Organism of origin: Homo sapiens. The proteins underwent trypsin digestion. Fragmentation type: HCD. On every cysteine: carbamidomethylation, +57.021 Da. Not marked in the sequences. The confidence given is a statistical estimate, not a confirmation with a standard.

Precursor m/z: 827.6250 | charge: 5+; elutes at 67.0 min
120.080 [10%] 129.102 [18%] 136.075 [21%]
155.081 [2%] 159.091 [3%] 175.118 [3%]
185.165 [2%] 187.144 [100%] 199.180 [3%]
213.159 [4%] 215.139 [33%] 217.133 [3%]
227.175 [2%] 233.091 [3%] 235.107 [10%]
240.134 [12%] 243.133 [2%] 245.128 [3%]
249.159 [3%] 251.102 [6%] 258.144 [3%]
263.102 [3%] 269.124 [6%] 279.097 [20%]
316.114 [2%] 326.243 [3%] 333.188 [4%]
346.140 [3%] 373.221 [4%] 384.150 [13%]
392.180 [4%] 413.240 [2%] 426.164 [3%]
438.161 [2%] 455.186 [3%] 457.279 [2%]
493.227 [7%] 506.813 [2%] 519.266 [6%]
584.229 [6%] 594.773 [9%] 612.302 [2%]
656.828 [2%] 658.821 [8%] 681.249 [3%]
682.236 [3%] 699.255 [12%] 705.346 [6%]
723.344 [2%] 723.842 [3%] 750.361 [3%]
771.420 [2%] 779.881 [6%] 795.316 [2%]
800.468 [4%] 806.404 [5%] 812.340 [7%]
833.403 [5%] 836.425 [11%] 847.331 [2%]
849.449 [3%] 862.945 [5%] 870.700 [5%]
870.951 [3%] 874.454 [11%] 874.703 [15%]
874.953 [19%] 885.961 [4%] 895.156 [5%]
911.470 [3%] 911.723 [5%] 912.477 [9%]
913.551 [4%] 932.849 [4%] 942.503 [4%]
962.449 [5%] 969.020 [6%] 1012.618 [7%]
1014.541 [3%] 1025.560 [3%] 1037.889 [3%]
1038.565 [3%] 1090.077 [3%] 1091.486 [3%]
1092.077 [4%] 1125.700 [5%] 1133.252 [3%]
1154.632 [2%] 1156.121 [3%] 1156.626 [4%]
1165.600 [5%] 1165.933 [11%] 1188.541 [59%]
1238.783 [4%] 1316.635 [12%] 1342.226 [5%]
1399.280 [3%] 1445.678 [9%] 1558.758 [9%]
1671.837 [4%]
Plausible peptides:
- TLYDFPGNDAEDLPFKKGEILVIIEKPEEQWWSAR	high
Formula: C192H285N45O57
Calculated monoisotopic mass: 4133.0786 Da
Intensity explained: 72%
Bonds covered: 23 of 34
Protein: Crk-like protein (CRKL, P46109)
Protein positions: 130-164
Protein's organism: Homo sapiens
Neutral mass: 4133.089 Da
Residues the ladder does not order: T1-L2, Y3-D4, G7-D9, A10-D12, P14-K16, G18-I20, S33-A34
Peak annotations: 175.118 y1; 333.188 y3; 519.266 y4; 705.346 y5; 833.403 y6; 962.449 y7; 1091.486 y8; 1188.541 y9; 594.773 y9++; 1316.635 y10; 658.821 y10++; 1445.678 y11; 723.344 y11++; 1558.758 y12; 779.881 y12++; 1671.837 y13; 836.425 y13++; 885.961 y14++; 942.503 y15++; 1092.077 y18++; 1156.121 y19++; 1342.226 y22++; 895.156 y22+++; 932.849 y23+++; 1037.889 y26+++; 1133.252 y29+++; 1165.600 y30+++; 215.139 b2; 493.227 b4; 187.144 a2; 155.081 PG internal; 185.165 LV-CO internal; 199.180 IL-CO internal; 213.159 LV internal; 217.133 FP-CO internal; 227.175 IL internal; 235.107 DF-CO internal; 240.134 EK-H2O internal; 243.133 EI internal; 245.128 FP internal; 251.102 YD-CO internal; 258.144 EK internal; 263.102 DF internal; 269.124 PGN internal; 279.097 YD internal; 316.114 DAE internal; 326.243 ILV internal; 373.221 PFK internal; 384.150 PGND internal; 392.180 LYD internal; 413.240 GEIL internal; 426.164 YDF internal; 455.186 PGNDA internal; 584.229 PGNDAE internal; 120.080 F immonium; 136.075 Y immonium; 159.091 W immonium; 723.842 y11++ isotope; 1156.626 y19++ isotope; 1165.933 y30+++ isotope